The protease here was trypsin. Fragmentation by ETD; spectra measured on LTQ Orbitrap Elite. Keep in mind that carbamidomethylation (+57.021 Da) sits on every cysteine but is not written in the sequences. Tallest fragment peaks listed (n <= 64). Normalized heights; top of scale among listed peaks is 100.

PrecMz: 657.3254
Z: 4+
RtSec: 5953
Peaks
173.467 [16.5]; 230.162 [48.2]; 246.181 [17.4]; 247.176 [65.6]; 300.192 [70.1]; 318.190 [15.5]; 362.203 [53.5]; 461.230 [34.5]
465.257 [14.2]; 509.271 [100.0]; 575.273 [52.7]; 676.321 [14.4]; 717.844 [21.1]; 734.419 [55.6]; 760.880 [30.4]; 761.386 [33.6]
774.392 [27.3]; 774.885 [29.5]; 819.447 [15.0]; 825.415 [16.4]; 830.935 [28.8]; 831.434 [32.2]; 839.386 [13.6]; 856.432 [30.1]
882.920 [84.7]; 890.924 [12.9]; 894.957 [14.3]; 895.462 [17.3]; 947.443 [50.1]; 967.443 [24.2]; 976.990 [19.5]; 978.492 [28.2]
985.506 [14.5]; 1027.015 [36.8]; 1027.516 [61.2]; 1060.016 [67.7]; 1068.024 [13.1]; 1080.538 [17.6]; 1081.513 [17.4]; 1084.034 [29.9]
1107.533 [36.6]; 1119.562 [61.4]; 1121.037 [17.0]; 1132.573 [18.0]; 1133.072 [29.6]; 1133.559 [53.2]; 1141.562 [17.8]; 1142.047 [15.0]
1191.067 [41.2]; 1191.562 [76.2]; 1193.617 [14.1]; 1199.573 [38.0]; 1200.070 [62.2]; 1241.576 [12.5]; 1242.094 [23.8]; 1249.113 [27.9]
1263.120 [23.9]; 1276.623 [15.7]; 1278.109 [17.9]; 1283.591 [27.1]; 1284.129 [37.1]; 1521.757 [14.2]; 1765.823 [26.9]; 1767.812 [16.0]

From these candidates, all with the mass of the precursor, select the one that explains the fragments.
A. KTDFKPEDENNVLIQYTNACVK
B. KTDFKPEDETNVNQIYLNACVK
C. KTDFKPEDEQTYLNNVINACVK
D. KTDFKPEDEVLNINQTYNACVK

Option A. Matched fragment ions of the c and z series: 31 for A, 22 for B, 22 for C and 26 for D.

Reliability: 0.99
Ion assignments: 230.16 is z2+, 246.18 is y2+, 247.18 is c2+, 362.20 is c3+, 461.23 is z4+, 509.27 is c4+, 575.27 is z5+, 676.32 is z6+, 717.84 is c12++, 734.42 is c6+, 760.88 is z13++, 761.39 is z13++ isotope, 774.39 is c13++, 825.42 is z14++, 830.94 is c14++, 831.43 is c14++ isotope, 839.39 is z7+, 882.92 is z15++, 894.96 is c15++, 895.46 is c15++ isotope, 947.44 is z16++, 967.44 is z8+, 978.49 is c8+, 1027.02 is c17++, 1027.52 is c17++ isotope, 1060.02 is z18++, 1080.54 is z9+, 1084.03 is c18++, 1107.53 is c9+, 1119.56 is c19++, 1133.56 is z19++, 1191.07 is z20++, 1191.56 is z20++ isotope, 1193.62 is z10+, 1199.57 is c20++, 1200.07 is c20++ isotope, 1241.58 is z21++, 1249.11 is c21++